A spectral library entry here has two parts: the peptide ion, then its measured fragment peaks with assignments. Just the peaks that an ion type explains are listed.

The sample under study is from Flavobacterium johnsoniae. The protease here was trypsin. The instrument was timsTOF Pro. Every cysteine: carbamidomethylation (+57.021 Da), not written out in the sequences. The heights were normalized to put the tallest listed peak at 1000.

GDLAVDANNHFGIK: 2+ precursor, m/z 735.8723
<pre>
286.142 (137) = b3
317.217 (25) = y3
329.184 (30) = a4
357.178 (151) = b4
428.252 (46) = a5
456.240 (91) = b5
464.289 (43) = y4
508.252 (36) = y9++
571.278 (26) = b6
601.352 (71) = y5
642.313 (24) = b7
715.388 (81) = y6
829.435 (147) = y7
900.471 (184) = y8
998.472 (98) = y9-NH3
1015.497 (604) = y9
1114.564 (322) = y10
1167.607 (24) = y11-H2O
1185.613 (299) = y11
1298.694 (158) = y12
1470.740 (1000) = precursor
</pre>
ID confidence: very strong, 99%

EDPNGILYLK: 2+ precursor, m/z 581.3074
<pre>
423.258 (388) = y3
459.283 (346) = y8++
513.198 (245) = b5
516.795 (321) = y9++
536.340 (455) = y4
608.267 (274) = b6-H2O
649.439 (357) = y5
820.491 (799) = y7
900.522 (1000) = y8-NH3
917.552 (199) = y8
</pre>
ID confidence: very strong, 99%